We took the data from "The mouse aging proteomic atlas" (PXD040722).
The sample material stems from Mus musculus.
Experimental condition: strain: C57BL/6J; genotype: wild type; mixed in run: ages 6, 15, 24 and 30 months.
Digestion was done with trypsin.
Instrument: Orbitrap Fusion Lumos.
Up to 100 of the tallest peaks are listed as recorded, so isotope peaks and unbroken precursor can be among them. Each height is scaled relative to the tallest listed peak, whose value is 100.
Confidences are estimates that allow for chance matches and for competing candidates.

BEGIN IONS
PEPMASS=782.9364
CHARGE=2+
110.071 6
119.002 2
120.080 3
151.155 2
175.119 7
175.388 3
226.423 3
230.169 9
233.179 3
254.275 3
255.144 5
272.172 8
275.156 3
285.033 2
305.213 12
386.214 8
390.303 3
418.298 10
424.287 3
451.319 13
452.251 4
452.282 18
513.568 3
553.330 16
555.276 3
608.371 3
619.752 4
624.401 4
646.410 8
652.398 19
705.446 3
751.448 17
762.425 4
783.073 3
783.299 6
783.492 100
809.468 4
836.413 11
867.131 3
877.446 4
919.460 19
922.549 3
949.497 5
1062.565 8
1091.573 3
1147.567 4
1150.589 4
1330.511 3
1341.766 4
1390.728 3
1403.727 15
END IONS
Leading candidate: (+304.21)-LLDYLQENPR [almost certain, 99%]
Formula: C64[13C]7H114N16[15N]2O21
Calculated monoisotopic mass: 1563.8581 Da
Mass error: +0.1 ppm
Explained intensity: 23%
Species: Mus musculus
Order not shown by the fragments: L2-D3, Q6-E7
Marked peaks:
y1 175.12
y2-NH3 255.14
y2 272.17
intact tag 305.21
y3 386.21
a1 390.30
b1 418.30
b3 646.41
b4 809.47
y7 919.46
b5 922.55
y9 1147.57
b9 1390.73